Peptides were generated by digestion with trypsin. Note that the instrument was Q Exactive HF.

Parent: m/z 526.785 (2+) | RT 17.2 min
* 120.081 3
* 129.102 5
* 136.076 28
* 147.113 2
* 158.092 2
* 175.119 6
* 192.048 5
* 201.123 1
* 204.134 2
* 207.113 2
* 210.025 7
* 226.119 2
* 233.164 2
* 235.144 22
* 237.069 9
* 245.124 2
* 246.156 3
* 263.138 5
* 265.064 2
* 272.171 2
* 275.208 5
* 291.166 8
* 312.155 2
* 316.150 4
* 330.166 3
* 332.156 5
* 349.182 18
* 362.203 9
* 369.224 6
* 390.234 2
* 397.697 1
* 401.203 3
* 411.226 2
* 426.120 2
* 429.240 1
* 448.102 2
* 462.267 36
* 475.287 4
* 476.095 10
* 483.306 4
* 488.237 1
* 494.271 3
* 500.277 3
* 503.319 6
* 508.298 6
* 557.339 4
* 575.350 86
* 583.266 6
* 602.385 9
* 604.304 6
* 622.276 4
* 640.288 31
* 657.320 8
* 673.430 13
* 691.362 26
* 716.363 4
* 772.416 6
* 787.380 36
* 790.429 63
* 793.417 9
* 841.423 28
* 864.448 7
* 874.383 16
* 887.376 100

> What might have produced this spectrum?
- YVVDTLASGK (confidence 0.99)

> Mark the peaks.
129.102 y1-H2O, 136.076 immonium Y, 147.113 y1, 204.134 y2, 235.144 a2, 263.138 b2, 291.166 y3, 312.155 DTL-H2O internal, 316.150 VDT internal, 330.166 DTL internal, 362.203 b3, 401.203 DTLA internal, 475.287 y5, 691.362 b6, 772.416 y8-H2O, 790.429 y8

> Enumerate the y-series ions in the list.
y1, y2, y3, y5 and y8.